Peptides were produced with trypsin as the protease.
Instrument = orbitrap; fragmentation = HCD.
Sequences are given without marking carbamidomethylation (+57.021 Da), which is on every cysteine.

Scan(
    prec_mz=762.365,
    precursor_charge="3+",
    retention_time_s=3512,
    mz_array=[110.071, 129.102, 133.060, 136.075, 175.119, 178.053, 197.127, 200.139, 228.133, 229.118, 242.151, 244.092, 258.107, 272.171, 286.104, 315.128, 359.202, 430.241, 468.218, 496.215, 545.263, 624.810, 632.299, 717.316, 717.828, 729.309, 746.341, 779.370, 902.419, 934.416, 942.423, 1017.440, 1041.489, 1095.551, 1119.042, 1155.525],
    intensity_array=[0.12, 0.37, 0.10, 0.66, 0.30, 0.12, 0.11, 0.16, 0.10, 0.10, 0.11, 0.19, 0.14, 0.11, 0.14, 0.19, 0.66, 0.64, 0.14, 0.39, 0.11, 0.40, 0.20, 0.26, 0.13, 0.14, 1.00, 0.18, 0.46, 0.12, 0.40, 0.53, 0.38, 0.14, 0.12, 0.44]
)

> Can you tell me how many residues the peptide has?
Its length is 22 residues.

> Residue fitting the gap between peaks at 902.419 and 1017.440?
Observed 115.021, residue mass 115.027, matched to aspartate (D).

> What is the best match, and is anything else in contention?
1. TDAAHPVSYVNLDGVNSDAPSR | confident

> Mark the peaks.
110.071 -> imm. H, 136.075 -> imm. Y, 175.119 -> y1, 197.127 -> int PV, 200.139 -> int NL-CO, 228.133 -> int NL, 229.118 -> int LD, 258.107 -> int DAA, 359.202 -> y3, 430.241 -> y4, 468.218 -> a5, 496.215 -> b5, 545.263 -> y5, 632.299 -> y6, 729.309 -> y7-NH3, 746.341 -> y7, 779.370 -> b8, 902.419 -> y9, 942.423 -> b9, 1017.440 -> y10, 1041.489 -> b10, 1155.525 -> b11

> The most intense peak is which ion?
The signal at m/z 746.341 corresponds to y7, namely the last 7 residues (NSDAPSR), charge 1+.

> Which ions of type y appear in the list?
y1, y3, y4, y5, y6, y7, y9 and y10.

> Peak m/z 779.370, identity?
mz=779.370; ion=b8; description=the first 8 residues (TDAAHPVS), charge 1+

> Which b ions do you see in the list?
b5, b8, b9, b10 and b11.